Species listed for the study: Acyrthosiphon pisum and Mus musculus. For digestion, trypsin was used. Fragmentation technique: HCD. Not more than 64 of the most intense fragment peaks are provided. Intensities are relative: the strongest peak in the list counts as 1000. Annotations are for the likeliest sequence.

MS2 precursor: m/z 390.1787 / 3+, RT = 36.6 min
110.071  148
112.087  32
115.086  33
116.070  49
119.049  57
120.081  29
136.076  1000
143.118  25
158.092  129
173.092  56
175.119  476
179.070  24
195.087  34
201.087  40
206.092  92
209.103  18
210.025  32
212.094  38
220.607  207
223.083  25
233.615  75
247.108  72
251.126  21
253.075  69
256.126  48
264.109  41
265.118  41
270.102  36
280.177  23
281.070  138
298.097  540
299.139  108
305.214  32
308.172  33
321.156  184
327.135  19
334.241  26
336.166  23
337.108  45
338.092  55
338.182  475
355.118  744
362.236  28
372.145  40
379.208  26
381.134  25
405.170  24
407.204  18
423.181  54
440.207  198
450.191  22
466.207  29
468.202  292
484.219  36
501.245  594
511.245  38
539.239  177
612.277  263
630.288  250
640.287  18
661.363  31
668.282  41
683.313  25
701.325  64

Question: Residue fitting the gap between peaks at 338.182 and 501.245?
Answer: They sit 163.063 apart, and that matches tyrosine (Y) (residue mass 163.063).

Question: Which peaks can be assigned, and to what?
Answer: 175.119 = y1 +R, 338.182 = y2 +Y, 501.245 = y3 +Y, 251.126 = y3++, 630.288 = y4 +E, 701.325 = y5 +A, 298.097 = b2 +C(+57.02)H, 355.118 = b3 +G, 468.202 = b4 +I, 539.239 = b5 +A, 668.282 = b6 +E, 158.092 = y1-NH3, 321.156 = y2-NH3, 484.219 = y3-NH3, 612.277 = y4-H2O, 683.313 = y5-H2O, 337.108 = b3-H2O, 450.191 = b4-H2O, 270.102 = a2, 440.207 = a4, 511.245 = a5, 640.287 = a6, 173.092 = int(AE-CO), 195.087 = int(HG), 201.087 = int(AE), 299.139 = int(YY-CO), 308.172 = int(HGI), 327.135 = int(YY), 379.208 = int(HGIA), 110.071 = imm H, 112.087 = imm R-NH3, 136.076 = imm Y

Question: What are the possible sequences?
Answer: {"C(+57.02)HGIAEYYR": 0.99}